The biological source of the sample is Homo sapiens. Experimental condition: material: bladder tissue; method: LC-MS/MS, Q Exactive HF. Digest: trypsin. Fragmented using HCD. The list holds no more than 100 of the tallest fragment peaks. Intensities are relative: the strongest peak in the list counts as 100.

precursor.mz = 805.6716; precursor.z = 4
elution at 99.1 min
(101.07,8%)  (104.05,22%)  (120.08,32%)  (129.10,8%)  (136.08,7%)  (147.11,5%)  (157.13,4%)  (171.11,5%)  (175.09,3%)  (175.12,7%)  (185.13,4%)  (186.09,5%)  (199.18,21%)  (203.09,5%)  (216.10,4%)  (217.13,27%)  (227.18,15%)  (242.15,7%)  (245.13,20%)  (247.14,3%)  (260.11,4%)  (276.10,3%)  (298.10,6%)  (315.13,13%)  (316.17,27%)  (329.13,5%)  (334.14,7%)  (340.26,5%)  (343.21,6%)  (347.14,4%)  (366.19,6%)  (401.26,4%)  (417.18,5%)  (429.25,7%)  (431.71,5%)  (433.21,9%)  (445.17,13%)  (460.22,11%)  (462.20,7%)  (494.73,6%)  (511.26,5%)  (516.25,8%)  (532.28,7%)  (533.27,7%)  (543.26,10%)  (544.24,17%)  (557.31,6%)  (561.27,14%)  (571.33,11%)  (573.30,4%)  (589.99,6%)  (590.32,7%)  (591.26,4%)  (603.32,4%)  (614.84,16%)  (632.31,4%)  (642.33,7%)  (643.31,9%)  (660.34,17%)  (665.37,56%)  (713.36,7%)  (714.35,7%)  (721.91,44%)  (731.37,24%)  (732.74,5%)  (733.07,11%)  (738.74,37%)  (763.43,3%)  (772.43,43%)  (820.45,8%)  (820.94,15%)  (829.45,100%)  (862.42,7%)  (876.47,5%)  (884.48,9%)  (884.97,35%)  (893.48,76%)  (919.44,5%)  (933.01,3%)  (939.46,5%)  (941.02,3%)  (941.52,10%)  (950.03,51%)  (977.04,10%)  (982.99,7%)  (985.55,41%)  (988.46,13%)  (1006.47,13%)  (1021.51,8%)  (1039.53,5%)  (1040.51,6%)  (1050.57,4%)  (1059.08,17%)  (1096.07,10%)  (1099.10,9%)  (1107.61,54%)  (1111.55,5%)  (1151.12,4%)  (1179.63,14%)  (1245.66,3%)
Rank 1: QGEFVVAMGSPFALQNTITSGIVSSAQRPAR
Match confidence: very high
Next best: nothing close
PTMs: none
Molecular formula: C140H227N41O44S
Mass error: +2.1 ppm
Matched intensity: 83%
Backbone bonds with an ion: 21 of 30
Observed mass: 3218.657 Da
Order not fixed by the main ion series: Q1-G2, G21-R28, P29-A30
Annotated peaks:
829.45  y16++
893.48  y17++
665.37  y13++
1107.61  y21++
950.03  y18++
721.91  y14++
772.43  y15++
985.55  y19++
738.74  y21+++
884.97  y17-NH3++
120.08  immonium F
316.17  int. PFA
217.13  int. PF-CO
731.37  b7
104.05  immonium M
245.13  int. PF
544.24  b5-NH3
1059.08  y20++
660.34  b6
614.84  y12++
820.94  y16-NH3++
561.27  b5
1179.63  y23++
988.46  b10-H2O
315.13  b3
445.17  b4-NH3
1006.47  b10
571.33  y11++
941.52  y18-NH3++
977.04  y19-NH3++
543.26  b5-H2O
884.48  y17-H2O++
643.31  b6-NH3
433.21  int. GEFV
1099.10  y21-NH3++
101.07  a1
820.45  y16-H2O++
714.35  b7-NH3
334.14  int. GEF
175.12  y1
462.20  b4
242.15  int. LQ
533.27  a5
713.36  b7-H2O
862.42  b8
642.33  b6-H2O
429.25  int. PFAL
557.31  int. PFALQ
298.10  b3-NH3
343.21  y3
171.11  int. VA
186.09  b2
919.44  b9
203.09  int. AM
1050.57  y20-NH3++
347.14  int. AMGS
157.13  int. AL-CO
1151.12  y22++
260.11  int. AMG
185.13  int. AL
216.10  int. NT
941.02  y18-H2O++
175.09  int. AM-CO
247.14  int. FV
276.10  int. MGS
763.43  y15-H2O++